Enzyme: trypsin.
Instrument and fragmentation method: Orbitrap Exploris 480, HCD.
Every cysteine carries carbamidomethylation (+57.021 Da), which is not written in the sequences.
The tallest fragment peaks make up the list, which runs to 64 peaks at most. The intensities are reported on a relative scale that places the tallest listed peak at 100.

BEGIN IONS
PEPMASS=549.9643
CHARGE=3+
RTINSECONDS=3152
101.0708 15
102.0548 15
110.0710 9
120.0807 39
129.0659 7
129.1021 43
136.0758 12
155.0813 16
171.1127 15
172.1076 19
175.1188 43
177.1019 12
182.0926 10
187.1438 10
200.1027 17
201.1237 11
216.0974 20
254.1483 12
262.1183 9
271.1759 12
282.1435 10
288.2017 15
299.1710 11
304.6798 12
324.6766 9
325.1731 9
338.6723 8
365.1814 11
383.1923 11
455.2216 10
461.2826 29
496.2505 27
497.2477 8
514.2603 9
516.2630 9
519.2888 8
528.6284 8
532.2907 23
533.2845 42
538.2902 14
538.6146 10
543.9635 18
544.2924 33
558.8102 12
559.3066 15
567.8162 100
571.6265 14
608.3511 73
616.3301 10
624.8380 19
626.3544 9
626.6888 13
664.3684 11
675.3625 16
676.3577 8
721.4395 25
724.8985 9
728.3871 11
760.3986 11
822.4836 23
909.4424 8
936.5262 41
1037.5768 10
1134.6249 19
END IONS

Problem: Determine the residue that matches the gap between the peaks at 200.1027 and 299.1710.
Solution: A difference of 99.0683 is observed; it matches valine (V), residue mass 99.0684.

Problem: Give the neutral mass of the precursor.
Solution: 1646.871 Da, i.e. (m/z − 1.00728) × 3.

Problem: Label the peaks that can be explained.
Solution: 175.1188 y1+ +R, 461.2826 y4+ +GTK, 608.3511 y5+ +F, 304.6798 y5++, 721.4395 y6+ +L, 822.4836 y7+ +T, 936.5262 y8+ +N, 1037.5768 y9+ +T, 519.2888 y9++, 1134.6249 y10+ +P, 567.8162 y10++, 624.8380 y11++ +N, 675.3625 y12++ +T, 724.8985 y13++ +V, 200.1027 b2+ +QA, 299.1710 b3+ +V, 514.2603 b5+ +TN, 558.8102 y10-H2O++, 559.3066 y10-NH3++, 616.3301 y11-NH3++, 182.0926 b2-H2O+, 282.1435 b3-NH3+, 383.1923 b4-NH3+, 496.2505 b5-H2O+, 909.4424 b9-H2O+, 728.3871 b14-H2O++, 101.0708 a1+, 172.1076 a2+, 271.1759 a3+, 543.9635 p-H2O+++, 544.2924 p-NH3+++, 171.1127 int AV, 201.1237 int VT, 216.0974 int TN, 120.0807 imm. F

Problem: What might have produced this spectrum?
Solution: QAVTNPTNTLFGTKR
Estimated confidence: 99%

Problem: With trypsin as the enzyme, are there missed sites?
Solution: 1, located after K14.